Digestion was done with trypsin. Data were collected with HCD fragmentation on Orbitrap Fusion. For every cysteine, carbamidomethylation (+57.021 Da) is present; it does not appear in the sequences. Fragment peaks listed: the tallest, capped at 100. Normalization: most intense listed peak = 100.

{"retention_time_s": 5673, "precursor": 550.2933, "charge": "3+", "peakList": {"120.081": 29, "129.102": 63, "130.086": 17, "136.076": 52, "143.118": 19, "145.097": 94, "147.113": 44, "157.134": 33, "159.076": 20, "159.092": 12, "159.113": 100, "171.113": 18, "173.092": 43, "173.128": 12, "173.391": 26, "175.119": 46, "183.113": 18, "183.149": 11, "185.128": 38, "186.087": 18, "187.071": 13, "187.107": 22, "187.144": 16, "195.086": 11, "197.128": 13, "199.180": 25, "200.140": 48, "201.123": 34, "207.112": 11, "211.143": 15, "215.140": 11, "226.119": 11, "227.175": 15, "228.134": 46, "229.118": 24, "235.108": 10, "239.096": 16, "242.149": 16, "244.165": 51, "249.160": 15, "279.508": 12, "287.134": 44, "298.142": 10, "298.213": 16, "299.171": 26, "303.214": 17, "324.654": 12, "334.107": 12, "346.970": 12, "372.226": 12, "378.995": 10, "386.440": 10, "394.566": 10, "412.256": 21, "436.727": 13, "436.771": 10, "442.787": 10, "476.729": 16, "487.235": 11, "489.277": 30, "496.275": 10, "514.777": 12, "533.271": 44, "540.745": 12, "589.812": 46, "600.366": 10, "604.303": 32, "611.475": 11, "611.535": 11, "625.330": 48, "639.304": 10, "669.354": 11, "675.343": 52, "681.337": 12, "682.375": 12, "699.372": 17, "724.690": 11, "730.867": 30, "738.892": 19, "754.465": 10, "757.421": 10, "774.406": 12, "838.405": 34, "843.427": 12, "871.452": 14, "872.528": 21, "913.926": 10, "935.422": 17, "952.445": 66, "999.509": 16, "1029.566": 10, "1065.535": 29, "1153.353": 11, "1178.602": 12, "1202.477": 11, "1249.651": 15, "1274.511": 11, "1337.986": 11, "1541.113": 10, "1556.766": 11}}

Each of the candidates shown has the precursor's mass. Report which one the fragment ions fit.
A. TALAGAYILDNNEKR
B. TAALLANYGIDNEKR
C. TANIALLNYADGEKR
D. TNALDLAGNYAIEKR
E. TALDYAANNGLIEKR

Answer: C (TANIALLNYADGEKR).

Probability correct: 99%
Matched peaks: {"Y immonium": 136.076, "a2": 145.097, "b2": 173.092, "y1": 175.119, "b3": 287.134, "IAL internal": 298.213, "ANI internal": 299.171, "y2": 303.214, "NIAL internal": 412.256, "y8++": 476.729, "y4": 489.277, "y9++": 533.271, "y10++": 589.812, "y5": 604.303, "y11++": 625.330, "y6": 675.343, "y13++": 738.892, "y14++": 774.406, "y7": 838.405, "y8-NH3": 935.422, "y8": 952.445, "y9": 1065.535, "y10": 1178.602, "y11": 1249.651}